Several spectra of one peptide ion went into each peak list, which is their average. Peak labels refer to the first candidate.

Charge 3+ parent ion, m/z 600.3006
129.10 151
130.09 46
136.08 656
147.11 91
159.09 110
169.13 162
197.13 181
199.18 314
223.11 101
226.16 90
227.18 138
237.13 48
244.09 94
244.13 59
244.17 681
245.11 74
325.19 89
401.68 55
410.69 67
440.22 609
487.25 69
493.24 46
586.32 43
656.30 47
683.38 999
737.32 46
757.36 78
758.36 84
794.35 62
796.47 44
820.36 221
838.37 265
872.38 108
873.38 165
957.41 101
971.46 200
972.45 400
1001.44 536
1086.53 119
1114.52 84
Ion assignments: 147.11 is y1 +K; 129.10 is y1-H2O; 130.09 is y1-NH3; 223.11 is a2; 136.08 is imm(Y); 159.09 is imm(W)
Assignment: SYWHLLGEGTHTVNGK
Confidence: 0.60
Could also be: SDDNRNNVIGLLEDPK (0.10)
More than one sequence is compatible with the scan.

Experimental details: The sample originates from Escherichia coli. Ions fragmented via HCD.